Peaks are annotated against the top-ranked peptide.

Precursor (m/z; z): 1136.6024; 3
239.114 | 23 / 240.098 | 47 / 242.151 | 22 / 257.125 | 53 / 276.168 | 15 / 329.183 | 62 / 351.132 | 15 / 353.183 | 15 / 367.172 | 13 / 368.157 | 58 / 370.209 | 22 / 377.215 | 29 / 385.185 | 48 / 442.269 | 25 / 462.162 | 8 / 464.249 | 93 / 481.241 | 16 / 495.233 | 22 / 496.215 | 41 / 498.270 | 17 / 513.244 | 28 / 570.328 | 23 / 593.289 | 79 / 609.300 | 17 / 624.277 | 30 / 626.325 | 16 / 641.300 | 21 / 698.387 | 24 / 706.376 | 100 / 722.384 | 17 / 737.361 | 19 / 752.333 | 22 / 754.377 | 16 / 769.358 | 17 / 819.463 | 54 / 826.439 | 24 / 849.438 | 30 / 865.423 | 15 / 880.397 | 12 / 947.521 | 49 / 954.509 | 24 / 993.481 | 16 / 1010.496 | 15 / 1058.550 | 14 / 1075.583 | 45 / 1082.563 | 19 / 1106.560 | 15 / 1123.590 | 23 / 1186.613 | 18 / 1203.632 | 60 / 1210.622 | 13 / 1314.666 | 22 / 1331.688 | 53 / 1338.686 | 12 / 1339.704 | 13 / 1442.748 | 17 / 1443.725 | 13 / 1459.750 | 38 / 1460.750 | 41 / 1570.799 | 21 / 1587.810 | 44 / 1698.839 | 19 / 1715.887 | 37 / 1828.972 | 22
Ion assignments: y2 +TR (276.17), y3 +T (377.22), y4 +S (464.25), y5 +E (593.29), y6 +L (706.38), y7 +I (819.46), y8 +Q (947.52), y9 +Q (1075.58), y10 +Q (1203.63), y11 +Q (1331.69), y12 +Q (1459.75), y13 +Q (1587.81), y14 +Q (1715.89), y15 +L (1828.97), b3 +SLQ (329.18), b4 +I (442.27), b5 +Q (570.33), b6 +Q (698.39), b7 +Q (826.44), b8 +Q (954.51), b9 +Q (1082.56), b10 +Q (1210.62), b11 +Q (1338.69), y9-NH3 (1058.55), y10-NH3 (1186.61), y11-NH3 (1314.67), y12-NH3 (1442.75), y13-NH3 (1570.80), y14-NH3 (1698.84), y14-H2O++ (849.44), internal LQ (242.15), internal QQ (257.13), internal QIQ (370.21), internal QQQ (385.19), internal QIQQ (498.27), internal QQQQ (513.24), y12 iso1 (1460.75)
Sequences that fit:
1. SLQIQQQQQQQQLLQQQQQQQILESTTR: 99%
Elemental formula: C141H239N47O51
Bonds covered: 23 of 27
Measured neutral mass: 3406.785 Da

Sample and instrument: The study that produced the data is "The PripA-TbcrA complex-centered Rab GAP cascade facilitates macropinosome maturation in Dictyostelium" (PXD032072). Organism: Dictyostelium discoideum. The protease here was trypsin. How were the spectra acquired? On Q Exactive, using HCD.